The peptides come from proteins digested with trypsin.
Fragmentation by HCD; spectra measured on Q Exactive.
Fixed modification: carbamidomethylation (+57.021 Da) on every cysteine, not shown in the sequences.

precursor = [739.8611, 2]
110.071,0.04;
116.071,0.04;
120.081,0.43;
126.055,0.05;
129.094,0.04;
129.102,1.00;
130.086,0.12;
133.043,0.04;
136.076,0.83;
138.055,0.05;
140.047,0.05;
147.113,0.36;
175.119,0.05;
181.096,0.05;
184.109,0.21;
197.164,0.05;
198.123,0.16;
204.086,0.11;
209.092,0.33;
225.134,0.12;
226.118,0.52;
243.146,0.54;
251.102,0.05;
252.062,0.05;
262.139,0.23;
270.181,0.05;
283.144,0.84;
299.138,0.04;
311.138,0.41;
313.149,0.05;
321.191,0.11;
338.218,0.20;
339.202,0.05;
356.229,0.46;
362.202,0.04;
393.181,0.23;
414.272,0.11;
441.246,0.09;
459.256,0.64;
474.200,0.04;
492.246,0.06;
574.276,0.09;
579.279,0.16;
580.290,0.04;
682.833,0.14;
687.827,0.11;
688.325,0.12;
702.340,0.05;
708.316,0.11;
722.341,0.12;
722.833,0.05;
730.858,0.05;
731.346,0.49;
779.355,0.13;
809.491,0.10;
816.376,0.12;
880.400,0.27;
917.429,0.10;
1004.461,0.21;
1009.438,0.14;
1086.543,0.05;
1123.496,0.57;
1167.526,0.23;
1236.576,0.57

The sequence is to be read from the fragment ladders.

Precursor (2+) at m/z 739.8611: neutral mass 1477.708 Da.

y series (read from the C-terminus; start 19.018, water plus a proton):
y1 147.113: +128.095 = K
y2 262.139: +115.026 = D
y3 393.181: +131.042 = M
y4 492.246: +99.065 = V
y5 579.279: +87.033 = S
y6 708.316: +129.037 = E
y7 779.355: +71.039 = A
y8 880.400: +101.045 = T
y9 1009.438: +129.038 = E
y10 1123.496: +114.058 = N
y11 1236.576: +113.080 = L/I
MH+ exceeds the last y ion by 242.14, corresponding to a gap consistent with E + L/I, or K + N

b series | from N-terminus | start H+ (1.007):
b2 243.146: +242.139 = a gap consistent with E + L/I, or K + N
b3 356.229: +113.083 = L/I
b? 1086.543: +730.314 = residues not identified by this step
Between the last b ion and the whole peptide (MH+ - H2O): 374.16 = residues not identified by this step

The steps fix [gap 242.139]LNETAESVMDK, where a mass stands for residues that they leave open. L is written for L/I.

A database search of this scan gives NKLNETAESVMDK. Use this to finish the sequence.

The gap of 242.139 is NK, calculated 242.138.
Whole peptide: calculated 1477.708 Da, measured 1477.708.

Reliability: almost certain
What each peak is:
129.102: y1-H2O
1123.496: y10
1236.576: y11
243.146: b2
226.118: b2-NH3
731.346: parent-NH3 2+
356.229: b3
147.113: y1
880.400: y8
393.181: y3
262.139: y2
338.218: b3-H2O
579.279: y5
682.833: y12 2+
1009.438: y9
779.355: y7
225.134: b2-H2O
130.086: y1-NH3
708.316: y6
492.246: y4
339.202: b3-NH3
730.858: parent-H2O 2+
1086.543: b10